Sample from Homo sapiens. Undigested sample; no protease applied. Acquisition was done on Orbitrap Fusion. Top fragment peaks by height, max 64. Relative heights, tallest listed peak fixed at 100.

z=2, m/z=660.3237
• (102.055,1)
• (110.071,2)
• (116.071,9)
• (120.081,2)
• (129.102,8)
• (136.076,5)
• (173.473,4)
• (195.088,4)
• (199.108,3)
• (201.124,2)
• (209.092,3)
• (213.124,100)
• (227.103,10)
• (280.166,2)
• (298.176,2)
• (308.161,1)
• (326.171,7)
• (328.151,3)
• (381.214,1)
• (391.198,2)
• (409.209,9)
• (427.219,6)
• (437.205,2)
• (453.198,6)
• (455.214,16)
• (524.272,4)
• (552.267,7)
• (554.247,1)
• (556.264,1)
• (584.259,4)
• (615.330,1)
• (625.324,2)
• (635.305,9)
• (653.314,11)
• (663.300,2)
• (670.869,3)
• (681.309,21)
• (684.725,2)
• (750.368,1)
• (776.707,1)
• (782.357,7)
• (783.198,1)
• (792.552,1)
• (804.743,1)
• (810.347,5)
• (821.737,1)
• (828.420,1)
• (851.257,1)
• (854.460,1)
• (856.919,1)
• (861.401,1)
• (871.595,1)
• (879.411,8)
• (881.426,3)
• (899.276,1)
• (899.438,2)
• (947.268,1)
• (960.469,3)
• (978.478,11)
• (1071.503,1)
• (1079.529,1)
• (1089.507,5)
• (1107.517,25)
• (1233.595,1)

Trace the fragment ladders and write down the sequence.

The precursor ion at m/z 660.3237 carries charge 2+, so its neutral mass is 1318.633 Da.

b ladder, read from the N-terminal end, beginning with a proton (1.007):
b2 227.103: +226.096 = a gap that fits E + P (order open)
b3 326.171: +99.068 = V
b4 427.219: +101.048 = T
b5 524.272: +97.053 = P
b6 653.314: +129.042 = E
b7 750.368: +97.054 = P
b8 879.411: +129.043 = E
b9 978.478: +99.067 = V
b10 1107.517: +129.039 = E
From the final b ion to the full peptide (MH+, water subtracted): 194.11 = perhaps P + P

Partial sequence: <gap 226.096>VTPEPEVE<gap 194.11>.

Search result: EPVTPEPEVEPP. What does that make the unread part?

226.096 = EP (calculated 226.095)
194.11 = PP (calculated 194.106)
Its calculated mass is 1318.629 Da, and the precursor gives 1318.633.

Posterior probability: 0.99
Matched peaks: {"102.055": "a1", "116.071": "y1", "199.108": "a2", "201.124": "internal-VT", "209.092": "b2-H2O", "213.124": "y2", "227.103": "b2", "298.176": "a3", "308.161": "b3-H2O", "326.171": "b3", "328.151": "internal-TPE", "409.209": "b4-H2O", "427.219": "b4", "453.198": "internal-PEPE", "455.214": "internal-EPEV", "524.272": "b5", "552.267": "y5-H2O", "625.324": "a6", "635.305": "b6-H2O", "653.314": "b6", "681.309": "internal-PEPEVE", "750.368": "b7", "861.401": "b8-H2O", "879.411": "b8", "960.469": "b9-H2O", "978.478": "b9", "1079.529": "a10", "1089.507": "b10-H2O", "1107.517": "b10"}